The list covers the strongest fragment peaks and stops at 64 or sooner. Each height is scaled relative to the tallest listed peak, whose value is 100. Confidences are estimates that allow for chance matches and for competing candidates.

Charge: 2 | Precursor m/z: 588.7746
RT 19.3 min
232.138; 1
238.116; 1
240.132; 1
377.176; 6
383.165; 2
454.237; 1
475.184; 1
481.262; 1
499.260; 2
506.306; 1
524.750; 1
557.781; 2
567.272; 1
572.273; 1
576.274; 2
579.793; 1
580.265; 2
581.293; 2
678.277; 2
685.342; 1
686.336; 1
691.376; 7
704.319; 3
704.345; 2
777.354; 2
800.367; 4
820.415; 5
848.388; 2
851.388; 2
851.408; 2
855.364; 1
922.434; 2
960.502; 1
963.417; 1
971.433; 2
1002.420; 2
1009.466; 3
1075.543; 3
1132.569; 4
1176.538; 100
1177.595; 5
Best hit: GRDAVWDSDR (confident, 99%)
Molecular formula: C48H73N17O18
Theoretical neutral mass: 1175.5319 Da
Precursor mass error: +2.3 ppm
Explained intensity: 68%
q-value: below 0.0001
Residues whose order the peaks leave open: G1-R2, S8-D9
What each peak is: [(377.176, "y3"), (678.277, "y5"), (777.354, "y6"), (848.388, "y7"), (963.417, "y8"), (499.260, "b5"), (685.342, "b6"), (800.367, "b7"), (1002.420, "b9"), (475.184, "y4-NH3"), (383.165, "b4-NH3"), (580.265, "precursor-NH3++"), (1176.538, "precursor")]

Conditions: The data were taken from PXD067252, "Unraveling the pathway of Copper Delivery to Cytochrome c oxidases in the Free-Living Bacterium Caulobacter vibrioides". The sample analysed here came from Caulobacter vibrioides NA1000. Sample details: strain: NA1000; material: whole cells. Proteins were subjected to digestion with trypsin. Mass spectrometer used: timsTOF Pro.